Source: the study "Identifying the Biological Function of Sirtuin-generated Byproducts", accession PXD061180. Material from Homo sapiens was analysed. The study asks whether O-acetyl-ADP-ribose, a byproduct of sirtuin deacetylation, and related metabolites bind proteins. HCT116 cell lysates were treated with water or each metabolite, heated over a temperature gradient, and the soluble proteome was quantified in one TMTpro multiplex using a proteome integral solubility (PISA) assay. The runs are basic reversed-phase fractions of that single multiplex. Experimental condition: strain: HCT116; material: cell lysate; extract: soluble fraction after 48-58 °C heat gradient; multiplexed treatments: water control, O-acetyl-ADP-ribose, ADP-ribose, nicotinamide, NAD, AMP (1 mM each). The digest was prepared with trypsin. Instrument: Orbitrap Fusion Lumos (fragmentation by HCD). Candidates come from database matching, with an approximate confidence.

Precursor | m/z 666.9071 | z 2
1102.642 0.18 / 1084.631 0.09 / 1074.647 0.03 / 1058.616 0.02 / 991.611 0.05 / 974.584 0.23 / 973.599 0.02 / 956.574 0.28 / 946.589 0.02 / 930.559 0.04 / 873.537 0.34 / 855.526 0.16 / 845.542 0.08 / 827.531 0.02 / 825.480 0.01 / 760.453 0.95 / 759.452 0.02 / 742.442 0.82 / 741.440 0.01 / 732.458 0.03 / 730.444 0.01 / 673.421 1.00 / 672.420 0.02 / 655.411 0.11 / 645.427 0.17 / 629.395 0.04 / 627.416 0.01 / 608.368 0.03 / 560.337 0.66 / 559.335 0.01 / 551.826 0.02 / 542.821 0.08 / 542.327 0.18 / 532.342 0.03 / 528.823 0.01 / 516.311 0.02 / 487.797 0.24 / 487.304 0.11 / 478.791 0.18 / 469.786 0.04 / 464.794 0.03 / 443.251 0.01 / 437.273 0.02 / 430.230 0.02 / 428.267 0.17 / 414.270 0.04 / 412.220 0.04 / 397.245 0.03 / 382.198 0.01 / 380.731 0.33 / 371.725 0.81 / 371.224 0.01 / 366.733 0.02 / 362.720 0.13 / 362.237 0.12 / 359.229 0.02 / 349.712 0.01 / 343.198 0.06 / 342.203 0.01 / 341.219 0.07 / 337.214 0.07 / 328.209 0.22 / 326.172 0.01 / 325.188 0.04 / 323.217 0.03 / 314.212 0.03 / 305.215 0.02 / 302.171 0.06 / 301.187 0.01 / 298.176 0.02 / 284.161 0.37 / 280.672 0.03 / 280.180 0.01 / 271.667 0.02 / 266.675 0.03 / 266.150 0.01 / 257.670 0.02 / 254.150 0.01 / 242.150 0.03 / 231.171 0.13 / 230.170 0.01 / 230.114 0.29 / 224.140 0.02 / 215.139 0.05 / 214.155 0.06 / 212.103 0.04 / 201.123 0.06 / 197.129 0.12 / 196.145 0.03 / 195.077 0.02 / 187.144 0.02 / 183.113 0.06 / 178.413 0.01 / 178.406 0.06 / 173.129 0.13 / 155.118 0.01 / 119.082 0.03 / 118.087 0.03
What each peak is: 118.087 y1 | 231.171 y2 | 359.229 y3 | 362.237 b1 | 560.337 b3 | 673.421 b4 | 760.453 b5 | 873.537 b6 | 974.584 b7 | 1102.642 b8 | 341.219 y3-H2O | 342.203 y3-NH3 | 443.251 y4-NH3 | 542.327 b3-H2O | 655.411 b4-H2O | 742.442 b5-H2O | 855.526 b6-H2O | 956.574 b7-H2O | 1084.631 b8-H2O | 532.342 a3 | 645.427 a4 | 732.458 a5 | 845.542 a6 | 946.589 a7 | 1074.647 a8 | 173.129 int. IS-CO | 183.113 int. IS-H2O | 187.144 int. TI-CO | 197.129 int. TI-H2O | 201.123 int. IS | 212.103 int. TQ-H2O | 214.155 int. QI-CO | 215.139 int. TI | 230.114 int. TQ | 242.150 int. QI | 284.161 int. TIS-H2O | 302.171 int. TIS | 325.188 int. LTQ-H2O | 343.198 int. LTQ | 430.230 int. SLTQ | 305.215 whole tag
Call: [TMTpro]-GPTISLTQIV
Certainty: 99%
Other possibilities: none
Molecular formula: C54[13C]7H106N12[15N]2O18 | Explained intensity: 68% | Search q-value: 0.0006 | From protein: V-type proton ATPase subunit S1 (ATP6AP1, Q15904) | Neutral mass: 1331.800 Da